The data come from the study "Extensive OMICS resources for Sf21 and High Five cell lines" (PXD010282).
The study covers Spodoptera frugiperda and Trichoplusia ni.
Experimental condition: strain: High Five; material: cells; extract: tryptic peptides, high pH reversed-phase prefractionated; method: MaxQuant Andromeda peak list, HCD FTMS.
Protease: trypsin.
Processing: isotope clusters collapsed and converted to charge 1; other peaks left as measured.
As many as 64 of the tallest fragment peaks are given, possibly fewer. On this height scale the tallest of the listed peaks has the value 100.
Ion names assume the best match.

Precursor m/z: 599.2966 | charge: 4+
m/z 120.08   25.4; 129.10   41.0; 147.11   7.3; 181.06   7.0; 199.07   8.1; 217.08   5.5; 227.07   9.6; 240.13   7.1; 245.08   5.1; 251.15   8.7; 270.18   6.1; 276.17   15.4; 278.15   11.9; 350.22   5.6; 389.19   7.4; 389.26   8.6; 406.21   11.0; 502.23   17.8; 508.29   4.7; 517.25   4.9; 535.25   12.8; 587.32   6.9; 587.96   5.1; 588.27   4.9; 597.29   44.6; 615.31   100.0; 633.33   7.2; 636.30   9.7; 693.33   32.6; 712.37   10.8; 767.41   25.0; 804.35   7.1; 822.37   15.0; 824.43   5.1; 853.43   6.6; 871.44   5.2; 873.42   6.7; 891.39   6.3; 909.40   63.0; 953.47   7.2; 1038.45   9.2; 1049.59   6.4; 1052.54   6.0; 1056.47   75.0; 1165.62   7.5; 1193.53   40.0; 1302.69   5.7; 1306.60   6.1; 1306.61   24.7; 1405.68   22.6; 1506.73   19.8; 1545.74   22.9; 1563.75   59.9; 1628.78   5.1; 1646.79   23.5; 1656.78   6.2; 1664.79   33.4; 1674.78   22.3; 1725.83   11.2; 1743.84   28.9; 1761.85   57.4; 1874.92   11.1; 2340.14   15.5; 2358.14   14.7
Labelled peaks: 147.11 y1, 278.15 y2, 406.21 y3, 535.25 y4, 636.30 y5, 693.33 y6, 822.37 y7, 909.40 y8, 1056.47 y9, 1193.53 y10, 1306.61 y11, 1405.68 y12, 1506.73 y13, 1563.75 y14, 1664.79 y15, 1761.85 y16, 587.96 y16+++, 1874.92 y17, 245.08 b2, 633.33 b5, 129.10 y1-H2O, 389.19 y3-NH3, 517.25 y4-H2O, 891.39 y8-H2O, 1038.45 y9-H2O, 1545.74 y14-H2O, 1646.79 y15-H2O, 1743.84 y16-H2O, 227.07 b2-H2O, 502.23 b4-H2O, 615.31 b5-H2O, 712.37 b6-H2O, 217.08 a2, 251.15 internal-LH, 276.17 internal-FK, 350.22 internal-VLH, 389.26 internal-FKL, 120.08 imm(F)
Match: EDFKLPTGTVLHFSEGTEQMK
Assignment confidence: 99%
Modified residues: none; Molecular formula: C106H164N26O35S; Bonds covered: 18 of 20; Order taken from the database: E1-D2, F3-K4